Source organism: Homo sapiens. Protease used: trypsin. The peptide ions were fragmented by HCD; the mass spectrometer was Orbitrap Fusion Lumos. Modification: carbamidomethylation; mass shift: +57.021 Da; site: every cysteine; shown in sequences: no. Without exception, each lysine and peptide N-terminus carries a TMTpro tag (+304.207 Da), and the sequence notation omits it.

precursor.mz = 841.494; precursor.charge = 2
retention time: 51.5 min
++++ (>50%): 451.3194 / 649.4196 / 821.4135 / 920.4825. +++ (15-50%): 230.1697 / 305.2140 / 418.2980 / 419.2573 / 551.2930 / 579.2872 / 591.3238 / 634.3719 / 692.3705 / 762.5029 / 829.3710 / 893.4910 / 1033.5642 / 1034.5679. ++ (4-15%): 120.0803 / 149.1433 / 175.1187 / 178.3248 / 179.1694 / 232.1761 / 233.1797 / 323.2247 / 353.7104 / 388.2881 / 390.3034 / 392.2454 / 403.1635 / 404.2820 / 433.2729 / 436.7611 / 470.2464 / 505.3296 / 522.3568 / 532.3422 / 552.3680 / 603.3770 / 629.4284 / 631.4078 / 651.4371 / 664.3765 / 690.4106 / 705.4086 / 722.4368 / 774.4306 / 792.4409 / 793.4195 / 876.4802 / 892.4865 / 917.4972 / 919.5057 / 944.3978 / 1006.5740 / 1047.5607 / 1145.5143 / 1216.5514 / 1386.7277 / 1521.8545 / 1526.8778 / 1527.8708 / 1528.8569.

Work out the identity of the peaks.
649.4196: y3, 821.4135: b4, 920.4825: b5, 451.3194: y1, 305.2140: intact tag, 579.2872: b2, 1033.5642: b6, 419.2573: b1, 762.5029: y4, 692.3705: b3, 893.4910: a5 M+1, 551.2930: a2, 892.4865: a5, 793.4195: a4, 664.3765: a3, 552.3680: y2, 403.1635: int. CLE, 631.4078: y3-H2O

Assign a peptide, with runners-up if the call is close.
NCLEVLPTK
Conf.: 99%